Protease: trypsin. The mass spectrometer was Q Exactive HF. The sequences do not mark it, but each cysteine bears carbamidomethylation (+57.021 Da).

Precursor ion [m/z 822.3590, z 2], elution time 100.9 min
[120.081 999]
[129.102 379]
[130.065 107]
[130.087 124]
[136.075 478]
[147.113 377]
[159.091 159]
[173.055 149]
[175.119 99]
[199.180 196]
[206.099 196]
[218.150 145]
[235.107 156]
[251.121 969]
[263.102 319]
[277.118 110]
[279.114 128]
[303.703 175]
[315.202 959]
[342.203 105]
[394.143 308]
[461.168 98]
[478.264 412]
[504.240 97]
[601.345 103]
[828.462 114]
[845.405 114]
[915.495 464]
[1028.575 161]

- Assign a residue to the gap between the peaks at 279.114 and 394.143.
  Between the peaks lies a gap of 115.029, matching aspartate (D), for which the residue mass is 115.027.

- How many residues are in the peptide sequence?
  13 residues.

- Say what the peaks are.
  * 120.08 = imm. F
* 129.10 = y1-H2O
* 130.09 = y1-NH3
* 136.08 = imm. Y
* 147.11 = y1
* 218.15 = y2
* 235.11 = FD-CO internal
* 251.12 = a2
* 263.10 = FD internal
* 277.12 = FE internal
* 279.11 = b2
* 315.20 = y3
* 394.14 = b3
* 478.26 = y4
* 845.41 = y7

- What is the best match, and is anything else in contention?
  MFDFEEGYFYPAK (very high)

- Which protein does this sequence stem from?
  6-phospho-beta-glucosidase (IGS65_002750, A0AAX1K4K0), residues 55 to 67.

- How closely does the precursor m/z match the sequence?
  Taking 822.3580 as the calculated m/z, the error equals +1.3 ppm.

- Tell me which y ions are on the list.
  y1, y2, y3, y4 and y7.